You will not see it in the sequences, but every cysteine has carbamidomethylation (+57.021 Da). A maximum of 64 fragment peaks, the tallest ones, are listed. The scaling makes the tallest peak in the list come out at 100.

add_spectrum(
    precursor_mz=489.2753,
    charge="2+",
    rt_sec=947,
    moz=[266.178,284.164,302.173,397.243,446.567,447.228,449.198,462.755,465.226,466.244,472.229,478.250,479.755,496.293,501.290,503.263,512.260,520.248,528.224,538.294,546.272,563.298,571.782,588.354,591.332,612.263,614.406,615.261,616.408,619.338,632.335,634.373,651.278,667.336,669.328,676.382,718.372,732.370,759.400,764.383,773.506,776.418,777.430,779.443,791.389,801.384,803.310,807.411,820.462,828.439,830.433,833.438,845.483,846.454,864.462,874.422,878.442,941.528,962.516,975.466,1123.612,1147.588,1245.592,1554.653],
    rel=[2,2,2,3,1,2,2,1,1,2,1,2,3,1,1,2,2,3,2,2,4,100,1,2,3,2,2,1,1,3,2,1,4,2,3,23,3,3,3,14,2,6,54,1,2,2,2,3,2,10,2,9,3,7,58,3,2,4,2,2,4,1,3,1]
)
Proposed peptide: LSTLPQYR
Match confidence: 0.99
Molecular formula: C44H72N12O13
Theoretical neutral mass: 976.5342 Da
Bond coverage: 5 of 7
Protein's organism: Phytophthora nicotianae
Neutral mass: 976.536 Da
Fragment ions: y3+ 466.24; y4+ 563.30; y5+ 676.38; y6+ 777.43; y7+ 864.46; b3+ 302.17; y4-NH3+ 546.27; y7-H2O+ 846.45; b3-H2O+ 284.16; b4-H2O+ 397.24

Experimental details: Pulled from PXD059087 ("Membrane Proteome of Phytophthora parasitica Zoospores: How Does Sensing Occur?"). Sample: Phytophthora nicotianae. Sample conditions: material: zoospore flagella membrane fraction; time: zoospore stage; medium: V8 liquid medium, then 2% water agar for 7 days, zoospores released in water; extract: membrane-enriched (Mem-PER), SDS-PAGE gel band in-gel tryptic digest. Protease: trypsin. Recorded on timsTOF Pro.